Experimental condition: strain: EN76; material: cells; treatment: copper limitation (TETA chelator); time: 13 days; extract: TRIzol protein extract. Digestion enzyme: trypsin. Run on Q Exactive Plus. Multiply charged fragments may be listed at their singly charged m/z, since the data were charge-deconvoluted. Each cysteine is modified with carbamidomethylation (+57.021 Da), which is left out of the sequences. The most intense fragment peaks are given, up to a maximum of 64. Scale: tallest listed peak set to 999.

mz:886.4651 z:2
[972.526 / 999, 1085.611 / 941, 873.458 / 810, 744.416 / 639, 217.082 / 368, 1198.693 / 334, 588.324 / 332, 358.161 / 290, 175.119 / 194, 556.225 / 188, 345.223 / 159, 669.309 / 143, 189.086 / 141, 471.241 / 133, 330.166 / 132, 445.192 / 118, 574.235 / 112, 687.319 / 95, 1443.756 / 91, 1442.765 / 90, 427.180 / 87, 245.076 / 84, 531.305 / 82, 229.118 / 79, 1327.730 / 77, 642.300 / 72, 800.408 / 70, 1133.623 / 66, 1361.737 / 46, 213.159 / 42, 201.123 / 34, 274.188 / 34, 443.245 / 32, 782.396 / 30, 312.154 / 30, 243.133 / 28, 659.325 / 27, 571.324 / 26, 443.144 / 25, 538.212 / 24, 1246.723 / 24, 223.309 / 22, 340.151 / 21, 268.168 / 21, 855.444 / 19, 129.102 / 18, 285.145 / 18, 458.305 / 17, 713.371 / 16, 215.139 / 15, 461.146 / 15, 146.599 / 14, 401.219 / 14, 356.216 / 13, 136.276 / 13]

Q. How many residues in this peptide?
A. 16 amino acid residues.

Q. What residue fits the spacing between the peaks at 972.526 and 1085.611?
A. Spacing 113.085 -> leucine or isoleucine (L/I), residue mass 113.084.

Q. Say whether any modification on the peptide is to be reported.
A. Modifications to report: none.

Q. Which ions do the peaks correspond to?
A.
972.526,y9
1085.611,y10
873.458,y8
744.416,y7
217.082,b2
1198.693,y11
588.324,y5
358.161,internal ELD
175.119,y1
556.225,b5-H2O
345.223,y3
669.309,b6-H2O
189.086,a2
471.241,internal LDEL
330.166,b3
445.192,b4
574.235,b5
687.319,b6
1443.756,y13 iso1
1442.765,y13
427.180,b4-H2O
245.076,internal DE
531.305,y4
229.118,internal LD
1327.730,y12
800.408,b7
213.159,internal LV
201.123,internal LD-CO
274.188,y2
782.396,b7-H2O
312.154,b3-H2O
243.133,internal EL
659.325,a6
340.151,internal ELD-H2O
855.444,y8-H2O
713.371,y13-NH3 2+
215.139,internal EL-CO
356.216,internal ELL

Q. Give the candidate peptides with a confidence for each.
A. SELDELLVEGVGWAVR
Match confidence: 99%
Close rivals: -

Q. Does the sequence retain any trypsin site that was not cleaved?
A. The peptide contains none.

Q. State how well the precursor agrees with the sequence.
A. The mass error is +0.2 ppm, as the calculated m/z is 886.4649.